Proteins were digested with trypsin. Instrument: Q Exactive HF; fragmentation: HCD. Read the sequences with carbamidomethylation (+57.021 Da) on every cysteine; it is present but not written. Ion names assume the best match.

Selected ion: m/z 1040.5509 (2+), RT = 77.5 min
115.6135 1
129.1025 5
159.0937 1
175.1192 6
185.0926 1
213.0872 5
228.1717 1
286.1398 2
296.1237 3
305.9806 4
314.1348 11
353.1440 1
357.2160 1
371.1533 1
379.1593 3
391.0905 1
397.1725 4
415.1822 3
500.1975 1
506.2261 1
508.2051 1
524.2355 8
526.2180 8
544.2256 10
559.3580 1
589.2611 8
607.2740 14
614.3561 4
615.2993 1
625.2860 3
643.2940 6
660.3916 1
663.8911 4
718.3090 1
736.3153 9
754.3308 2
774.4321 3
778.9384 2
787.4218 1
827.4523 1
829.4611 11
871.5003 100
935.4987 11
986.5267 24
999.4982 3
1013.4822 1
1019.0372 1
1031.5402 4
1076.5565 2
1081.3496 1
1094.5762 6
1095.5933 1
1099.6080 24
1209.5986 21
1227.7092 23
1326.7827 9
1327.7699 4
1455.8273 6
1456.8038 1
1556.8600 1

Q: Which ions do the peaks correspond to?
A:
y(1) 175.1192
y(5) 559.3580
y(8) 871.5003
y(9) 986.5267
y(10) 1099.6080
y(11) 1227.7092
y(11)(2+) 614.3561
y(12) 1326.7827
y(12)(2+) 663.8911
y(13) 1455.8273
y(14) 1556.8600
y(14)(2+) 778.9384
y(15)(2+) 829.4611
y(17)(2+) 935.4987
b(5) 524.2355
b(6) 625.2860
b(7) 754.3308
b(10) 1094.5762
b(11) 1209.5986
b(5)-H2O 506.2261
b(6)-H2O 607.2740
b(7)-H2O 736.3153
b(10)-H2O 1076.5565
prec-H2O(2+) 1031.5402
int PD-CO 185.0926
int PD 213.0872
int VK 228.1717
int PDT-H2O 296.1237
int PDT 314.1348
int EVK 357.2160
int PDTT 415.1822
int PDTTE 544.2256
int PDTTEV 643.2940

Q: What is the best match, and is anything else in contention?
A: [Gln->pyro-Glu]-QVPDTTEVKLDPNTGTLIR
ID confidence: 99%

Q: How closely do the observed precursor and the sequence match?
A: The m/z calculates to 1040.5497, so the error is +1.2 ppm.